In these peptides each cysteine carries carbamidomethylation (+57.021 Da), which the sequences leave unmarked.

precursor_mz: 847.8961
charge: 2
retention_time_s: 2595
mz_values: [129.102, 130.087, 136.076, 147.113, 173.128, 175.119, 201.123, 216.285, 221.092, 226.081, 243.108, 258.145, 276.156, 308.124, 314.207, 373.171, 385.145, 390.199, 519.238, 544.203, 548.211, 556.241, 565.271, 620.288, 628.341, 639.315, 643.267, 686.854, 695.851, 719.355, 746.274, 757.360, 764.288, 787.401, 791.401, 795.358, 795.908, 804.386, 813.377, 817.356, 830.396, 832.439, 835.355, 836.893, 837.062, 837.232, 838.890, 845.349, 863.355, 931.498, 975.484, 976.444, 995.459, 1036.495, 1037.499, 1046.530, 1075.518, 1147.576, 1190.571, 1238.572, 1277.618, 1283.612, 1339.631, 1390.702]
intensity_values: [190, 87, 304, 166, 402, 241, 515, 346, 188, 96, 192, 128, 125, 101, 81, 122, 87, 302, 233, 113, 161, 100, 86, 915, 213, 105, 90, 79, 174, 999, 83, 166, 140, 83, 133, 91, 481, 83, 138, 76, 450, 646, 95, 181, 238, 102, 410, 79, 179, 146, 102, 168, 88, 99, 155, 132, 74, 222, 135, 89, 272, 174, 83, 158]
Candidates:
#1 YGSSH(+15.99)TDVIVTENEK	fair
Neutral mass: 1693.778 Da
Marked peaks:
- 719.36: y6
- 620.29: y5
- 832.44: y7
- 201.12: internal-VT
- 838.89: precursor-H2O++
- 173.13: internal-VT-CO
- 136.08: immonium Y
- 390.20: y3
- 519.24: y4
- 1147.58: y10
- 129.10: y1-H2O
- 221.09: b2
- 863.36: b8
- 1283.61: y11-NH3
- 976.44: b9
- 147.11: y1
- 757.36: y14-H2O++
- 548.21: b5
- 931.50: y8
- 764.29: b7
- 1046.53: y9
- 258.15: y2-H2O
- 276.16: y2
- 373.17: y3-NH3
- 308.12: b3
- 835.36: a8
- 130.09: y1-NH3
- 385.15: internal-GSSH(+15.99)
- 746.27: b7-H2O
- 314.21: internal-IVT
- 845.35: b8-H2O
- 1075.52: b10

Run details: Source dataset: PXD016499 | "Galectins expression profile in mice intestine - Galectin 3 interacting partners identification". Sampled organism(s): Mus musculus. The sample: strain: C57BL/6; material: jejunum enterocytes. The protease here was trypsin. The fragmentation method was HCD.